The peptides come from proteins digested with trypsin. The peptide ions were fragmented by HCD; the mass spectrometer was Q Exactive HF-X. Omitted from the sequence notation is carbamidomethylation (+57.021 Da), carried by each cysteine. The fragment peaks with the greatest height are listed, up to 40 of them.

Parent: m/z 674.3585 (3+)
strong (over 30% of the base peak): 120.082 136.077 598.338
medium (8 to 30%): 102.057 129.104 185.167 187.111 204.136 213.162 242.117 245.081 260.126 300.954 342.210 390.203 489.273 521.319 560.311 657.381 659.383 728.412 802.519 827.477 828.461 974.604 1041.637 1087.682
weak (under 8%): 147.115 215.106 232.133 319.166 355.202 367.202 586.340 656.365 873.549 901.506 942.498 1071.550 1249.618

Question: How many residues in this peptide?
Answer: Its length is 19 residues.

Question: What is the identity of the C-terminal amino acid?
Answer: Lysine [K].

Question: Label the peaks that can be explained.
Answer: 147.115 = y1+ +K | 204.136 = y2+ +G | 319.166 = y3+ +D | 390.203 = y4+ +A | 489.273 = y5+ +V | 560.311 = y6+ +A | 659.383 = y7+ +V | 901.506 = y9+ +EL | 828.461 = b8+ | 1249.618 = b11+ +YEE | 129.104 = y1-H2O+ | 187.111 = y2-NH3+ | 342.210 = int ELV | 102.057 = imm. E | 136.077 = imm. Y

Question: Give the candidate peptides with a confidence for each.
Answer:
* KEEAVASLYEELVAVADGK 90%

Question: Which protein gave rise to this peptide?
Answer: PTS glucose transporter subunit IIA (RAK27_14305, A0AAW9JSN9, Carnobacterium maltaromaticum), residues 10 to 28.

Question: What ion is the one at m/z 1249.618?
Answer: m/z 1249.618 is labelled b11+, which refers to the first 11 residues (KEEAVASLYEE), charge 1+.

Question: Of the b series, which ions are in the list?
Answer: b8 and b11.

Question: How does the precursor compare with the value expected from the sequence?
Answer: Compared with the calculated m/z (674.3528), the error amounts to +8.5 ppm.